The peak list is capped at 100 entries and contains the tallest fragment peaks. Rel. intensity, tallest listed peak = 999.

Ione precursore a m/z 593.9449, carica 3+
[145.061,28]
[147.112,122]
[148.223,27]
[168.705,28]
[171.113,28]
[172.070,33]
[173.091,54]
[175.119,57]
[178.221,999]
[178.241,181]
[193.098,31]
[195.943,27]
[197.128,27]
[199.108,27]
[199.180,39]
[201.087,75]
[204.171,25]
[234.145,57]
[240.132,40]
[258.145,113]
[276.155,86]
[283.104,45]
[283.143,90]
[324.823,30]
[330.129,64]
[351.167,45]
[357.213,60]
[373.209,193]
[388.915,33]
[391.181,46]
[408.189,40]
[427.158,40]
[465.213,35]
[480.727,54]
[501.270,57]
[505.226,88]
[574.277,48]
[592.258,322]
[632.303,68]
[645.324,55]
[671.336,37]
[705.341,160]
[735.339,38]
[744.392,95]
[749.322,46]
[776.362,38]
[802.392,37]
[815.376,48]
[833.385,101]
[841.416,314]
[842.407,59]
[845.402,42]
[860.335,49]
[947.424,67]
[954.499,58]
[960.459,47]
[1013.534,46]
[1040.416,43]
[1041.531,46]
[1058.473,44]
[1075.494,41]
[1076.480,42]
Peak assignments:
592.258 y5+
705.341 y6+
147.112 y1+
258.145 y2-H2O+
833.385 b9+
505.226 y4+
276.155 y2+
632.303 b6+
947.424 b10+
357.213 b3+
501.270 b5+
815.376 b9-H2O+
391.181 y3+
351.167 b7-H2O++
1075.494 b11+
408.189 b9-H2O++
776.362 b8+
465.213 b10-H2O++
Sequences that fit:
#1 KIDSGMSGGNQLSNDEK | 99%
Mods: none | Elemental formula: C70H118N22O30S | Calculated monoisotopic mass: 1778.8105 Da | Precursor mass error: +1.3 ppm | Bond coverage: 12 of 16 | Observed mass: 1778.813 Da

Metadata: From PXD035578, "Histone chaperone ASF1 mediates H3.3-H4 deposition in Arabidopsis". Source species: Arabidopsis thaliana. Sample details: strain: Col-0; method: IP-MS, 140 min gradient, Orbitrap. Peptides were produced with trypsin as the protease. The fragments were produced by HCD.